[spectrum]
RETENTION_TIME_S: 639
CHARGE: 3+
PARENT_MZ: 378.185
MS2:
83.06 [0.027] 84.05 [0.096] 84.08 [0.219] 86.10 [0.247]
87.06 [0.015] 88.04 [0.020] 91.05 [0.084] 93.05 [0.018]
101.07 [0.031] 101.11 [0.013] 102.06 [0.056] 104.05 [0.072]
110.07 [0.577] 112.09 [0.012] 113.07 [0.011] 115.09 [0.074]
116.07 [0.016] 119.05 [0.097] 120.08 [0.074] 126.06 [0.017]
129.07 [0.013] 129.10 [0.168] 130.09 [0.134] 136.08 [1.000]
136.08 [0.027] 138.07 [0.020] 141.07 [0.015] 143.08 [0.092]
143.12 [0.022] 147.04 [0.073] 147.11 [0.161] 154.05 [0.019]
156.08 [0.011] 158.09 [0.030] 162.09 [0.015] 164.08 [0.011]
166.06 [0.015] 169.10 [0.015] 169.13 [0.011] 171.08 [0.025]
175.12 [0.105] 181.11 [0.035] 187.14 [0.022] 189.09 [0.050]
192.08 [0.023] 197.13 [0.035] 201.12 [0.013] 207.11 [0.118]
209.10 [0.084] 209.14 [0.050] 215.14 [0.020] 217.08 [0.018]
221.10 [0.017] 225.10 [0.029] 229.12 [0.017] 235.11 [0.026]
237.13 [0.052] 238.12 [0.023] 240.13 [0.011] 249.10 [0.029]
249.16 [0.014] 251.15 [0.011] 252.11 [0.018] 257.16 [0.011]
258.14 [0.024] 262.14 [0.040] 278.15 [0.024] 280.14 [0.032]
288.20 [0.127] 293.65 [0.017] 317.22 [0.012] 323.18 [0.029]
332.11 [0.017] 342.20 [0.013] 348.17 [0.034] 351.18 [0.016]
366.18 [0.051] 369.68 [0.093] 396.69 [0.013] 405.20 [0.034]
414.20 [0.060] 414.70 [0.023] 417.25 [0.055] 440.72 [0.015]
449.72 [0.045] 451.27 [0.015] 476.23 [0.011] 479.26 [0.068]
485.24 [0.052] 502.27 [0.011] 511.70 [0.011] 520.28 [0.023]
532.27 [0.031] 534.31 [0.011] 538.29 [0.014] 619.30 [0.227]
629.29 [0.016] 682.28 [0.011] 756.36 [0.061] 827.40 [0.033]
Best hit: YAAAHSDEIR
Conf.: confident
Not ruled out: none
PTMs: none | Chemical formula: C48H73N15O17 | Theoretical neutral mass: 1131.5309 Da | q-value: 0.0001 | Precursor neutral mass: 1131.533 Da | Order not fixed by the main ion series: none
Peak labels:
84.05 → Imm-E-H2O
86.10 → Imm-L/I
88.04 → Imm-D
102.06 → Imm-E
110.07 → Imm-H
112.09 → Imm-R-NH3
115.09 → internal-AA-CO
136.08 → Imm-Y
143.08 → internal-AA
158.09 → y1-NH3
175.12 → y1
181.11 → internal-AH-CO
207.11 → a2
209.10 → internal-AH
225.10 → internal-HS
235.11 → b2
278.15 → a3
280.14 → internal-AAH
288.20 → y2
332.11 → internal-SDE
351.18 → internal-AAAH
369.68 → y6-H2O^2
405.20 → y7-H2O^2
414.20 → y7^2
417.25 → y3
440.72 → y8-H2O^2
449.72 → y8^2
476.23 → y9-H2O^2
485.24 → y9^2
532.27 → y4
619.30 → y5
756.36 → y6
827.40 → y7

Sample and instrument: The protease used was trypsin. Acquired with HCD fragmentation.